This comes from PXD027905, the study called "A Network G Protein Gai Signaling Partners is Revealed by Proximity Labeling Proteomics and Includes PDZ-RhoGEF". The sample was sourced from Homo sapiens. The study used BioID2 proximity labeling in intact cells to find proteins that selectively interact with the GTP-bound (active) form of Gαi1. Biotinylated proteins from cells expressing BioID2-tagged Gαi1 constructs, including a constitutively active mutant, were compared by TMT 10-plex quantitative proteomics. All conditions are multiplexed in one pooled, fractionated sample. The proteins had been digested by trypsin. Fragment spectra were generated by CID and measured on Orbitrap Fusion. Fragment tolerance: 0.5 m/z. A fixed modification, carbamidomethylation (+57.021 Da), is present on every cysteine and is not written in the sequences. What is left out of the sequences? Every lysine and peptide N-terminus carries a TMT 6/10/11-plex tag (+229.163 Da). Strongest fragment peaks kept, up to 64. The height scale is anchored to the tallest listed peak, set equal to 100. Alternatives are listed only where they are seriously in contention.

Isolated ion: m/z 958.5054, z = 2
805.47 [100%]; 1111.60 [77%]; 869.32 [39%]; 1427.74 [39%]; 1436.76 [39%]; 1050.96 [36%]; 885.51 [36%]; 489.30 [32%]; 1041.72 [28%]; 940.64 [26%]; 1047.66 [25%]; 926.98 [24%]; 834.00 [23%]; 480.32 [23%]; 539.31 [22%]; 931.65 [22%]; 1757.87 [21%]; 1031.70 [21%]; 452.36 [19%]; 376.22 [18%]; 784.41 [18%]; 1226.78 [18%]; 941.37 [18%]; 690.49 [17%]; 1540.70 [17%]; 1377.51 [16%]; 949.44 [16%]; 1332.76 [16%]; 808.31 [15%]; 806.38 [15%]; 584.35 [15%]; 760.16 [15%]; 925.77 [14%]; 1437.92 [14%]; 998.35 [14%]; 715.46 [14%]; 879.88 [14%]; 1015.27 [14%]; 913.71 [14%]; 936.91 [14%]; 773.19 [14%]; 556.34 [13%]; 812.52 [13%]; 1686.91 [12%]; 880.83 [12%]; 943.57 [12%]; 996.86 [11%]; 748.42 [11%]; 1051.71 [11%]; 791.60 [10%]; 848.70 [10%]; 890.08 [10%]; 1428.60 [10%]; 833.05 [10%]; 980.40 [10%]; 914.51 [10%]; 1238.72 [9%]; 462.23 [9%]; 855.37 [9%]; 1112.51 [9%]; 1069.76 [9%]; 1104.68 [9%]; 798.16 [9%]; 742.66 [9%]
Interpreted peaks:
mz,ion
376.22,y1+ +K
539.31,y2+ +Y
812.52,y5+ +GSE
869.32,y6+ +G
998.35,y7+ +E
1111.60,y8+ +L
556.34,y8++
1226.78,y9+ +D
1436.76,y11+ +PL
480.32,b2+ +SY
690.49,b4+ +PL
805.47,b5+ +D
1047.66,b7+ +LE
1104.68,b8+ +G
1377.51,b11+ +GSE
1540.70,b12+ +Y
462.23,b2-H2O+
452.36,a2+
949.44,parent-H2O++
806.38,b5+ isotope
1112.51,y8+ isotope
1437.92,y11+ isotope
Top hit: SYPLDLEGGSEYK
Reliability: secure, 99%
Modifications: only the fixed ones; Formula: C81[13C]8H136N16[15N]2O28; Calculated monoisotopic mass: 1914.9981 Da; Precursor mass error: -0.9 ppm; Explained intensity: 44%; Protein's organism: Homo sapiens; Precursor neutral mass: 1914.996 Da; Residues the ladder does not order: S1-Y2, P3-L4, G9-E11